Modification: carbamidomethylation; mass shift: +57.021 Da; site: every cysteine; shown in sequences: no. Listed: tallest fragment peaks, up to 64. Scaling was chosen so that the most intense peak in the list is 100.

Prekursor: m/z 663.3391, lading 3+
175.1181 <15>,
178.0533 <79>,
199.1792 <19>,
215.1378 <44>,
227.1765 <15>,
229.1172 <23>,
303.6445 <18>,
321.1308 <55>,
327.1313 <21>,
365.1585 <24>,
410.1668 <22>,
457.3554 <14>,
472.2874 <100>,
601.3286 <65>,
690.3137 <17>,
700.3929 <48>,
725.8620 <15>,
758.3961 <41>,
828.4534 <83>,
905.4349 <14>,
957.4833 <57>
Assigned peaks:
  175.1181 y1
  215.1378 a2
  229.1172 internal VE
  327.1313 internal PND
  472.2874 y4
  601.3286 y5
  700.3929 y6
  828.4534 y8
  957.4833 y9
Proposed peptides:
1. ELPNDTVYVEGAVEPLSR	probable, 90%
Mods: none; Chemical formula: C87H138N22O31; Monoisotopic mass: 1986.9898 Da; Intensity explained: 58%; Backbone bonds with an ion: 6 of 17; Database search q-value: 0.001; Source protein: Bifunctional aldehyde dehydrogenase/enoyl-CoA hydratase (RAM_07940, A0A9R0U6Z7); Residues: 117-134; Measured neutral mass: 1986.995 Da

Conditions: The sample was sourced from Amycolatopsis mediterranei S699. The sample: material: cells. Protease for the digest: trypsin. The experiment used Q Exactive as its mass spectrometer.